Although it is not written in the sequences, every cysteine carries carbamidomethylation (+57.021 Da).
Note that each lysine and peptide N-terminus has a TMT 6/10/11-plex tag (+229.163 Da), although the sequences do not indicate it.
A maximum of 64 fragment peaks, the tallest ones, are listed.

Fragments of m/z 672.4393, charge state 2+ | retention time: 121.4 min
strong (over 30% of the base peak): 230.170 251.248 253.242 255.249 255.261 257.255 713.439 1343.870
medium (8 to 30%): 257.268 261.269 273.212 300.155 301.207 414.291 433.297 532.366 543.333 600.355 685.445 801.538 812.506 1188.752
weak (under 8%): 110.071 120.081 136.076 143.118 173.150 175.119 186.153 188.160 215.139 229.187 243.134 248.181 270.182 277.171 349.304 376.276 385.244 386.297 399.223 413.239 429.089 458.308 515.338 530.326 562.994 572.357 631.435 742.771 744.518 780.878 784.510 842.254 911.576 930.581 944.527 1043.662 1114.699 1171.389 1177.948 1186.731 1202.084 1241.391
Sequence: ALEGLVVGK, confident, 99%
Molecular formula: C56[13C]8H112N12[15N]2O16
Calculated monoisotopic mass: 1342.8590 Da
Precursor mass error: +3.8 ppm
Matched intensity: 45%
Cleavages seen: 8 of 8
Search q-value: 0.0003
Order not shown by the fragments: none
Assigned peaks: 230.170 whole tag | 270.182 internal-GLV | 273.212 a1 | 300.155 internal-LEG | 301.207 b1 | 376.276 y1 | 386.297 a2 | 399.223 internal-EGLV | 413.239 internal-LEGL | 414.291 b2 | 433.297 y2 | 515.338 a3 | 532.366 y3 | 543.333 b3 | 572.357 a4 | 600.355 b4 | 631.435 y4 | 685.445 a5 | 713.439 b5 | 744.518 y5 | 784.510 y6-NH3 | 801.538 y6 | 812.506 b6 | 911.576 b7 | 930.581 y7 | 1043.662 y8 | 1343.870 precursor

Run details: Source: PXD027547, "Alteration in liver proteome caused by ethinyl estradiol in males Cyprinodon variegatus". The sample under study is from Cyprinodon variegatus. enzyme=trypsin. Which instrument? LTQ Orbitrap Elite.